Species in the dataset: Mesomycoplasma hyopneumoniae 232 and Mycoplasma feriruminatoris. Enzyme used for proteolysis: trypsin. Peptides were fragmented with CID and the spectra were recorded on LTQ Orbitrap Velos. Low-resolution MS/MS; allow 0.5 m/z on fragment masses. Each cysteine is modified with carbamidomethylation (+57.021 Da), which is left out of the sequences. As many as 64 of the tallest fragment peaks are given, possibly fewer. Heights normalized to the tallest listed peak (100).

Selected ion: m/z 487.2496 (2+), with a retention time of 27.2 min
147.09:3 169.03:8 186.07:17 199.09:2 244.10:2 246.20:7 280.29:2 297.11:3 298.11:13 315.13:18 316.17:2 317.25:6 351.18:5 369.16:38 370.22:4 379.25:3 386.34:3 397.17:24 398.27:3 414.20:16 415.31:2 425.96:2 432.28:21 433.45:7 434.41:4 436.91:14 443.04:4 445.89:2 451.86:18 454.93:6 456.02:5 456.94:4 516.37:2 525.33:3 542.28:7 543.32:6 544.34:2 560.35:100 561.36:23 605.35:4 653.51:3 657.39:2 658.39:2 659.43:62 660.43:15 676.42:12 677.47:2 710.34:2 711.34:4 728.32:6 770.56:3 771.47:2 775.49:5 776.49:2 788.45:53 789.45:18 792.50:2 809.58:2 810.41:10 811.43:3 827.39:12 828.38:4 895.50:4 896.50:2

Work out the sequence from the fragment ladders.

Precursor: m/z 487.2496; charge: 2+; neutral mass: 972.485 Da.

From the C-terminus, the y series, with water plus one proton (19.018) as its origin:
y1 147.09: +128.07 = K/Q
y2 246.20: +99.11 = V
y3 317.25: +71.05 = A
y4 432.28: +115.03 = D
y5 560.35: +128.07 = K/Q
y6 659.43: +99.08 = V
y7 788.45: +129.02 = E
MH+ - last y ion: 185.04 = possibly A + N, or G + K/Q

The b-ion series, read from the N-terminus, with a start of 1.007 (one proton):
b2 186.07: +185.06 = possibly A + N, or G + K/Q
b3 315.13: +129.06 = E
b4 414.20: +99.07 = V
b6 657.39: +243.19 = possibly D + K/Q, or E + N, or G + W, or R + S
b7 728.32: +70.93 = A
b8 827.39: +99.07 = V
Last b ion to whole peptide (MH+, less water): 128.09 = K/Q

From these steps alone: [gap 185.06]EV(K/Q)DAV(K/Q).

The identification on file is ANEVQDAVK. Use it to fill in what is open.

AN accounts for the 185.06 gap (calc. 185.080).
The whole peptide comes to 972.488 Da, against 972.485 measured.

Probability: 0.99
Peak assignments: y5 560.35, y6 659.43, y7 788.45, b4-NH3 397.17, y5 M+1 561.36, y4 432.28, y7 M+1 789.45, b3 315.13, y8 2+ 451.86, b2 186.07, b4 414.20, y6 M+1 660.43, b3-NH3 298.11, b8 827.39, b8-NH3 810.41, b2-NH3 169.03, y4 M+1 433.45, y2 246.20, y3 317.25, b7 728.32, b8 M+1 828.38, b7-NH3 711.34, b8-NH3 M+1 811.43, y1 147.09, b3-H2O 297.11, b4-NH3 M+1 398.27, b5-NH3 525.33, b6 657.39, b7-H2O 710.34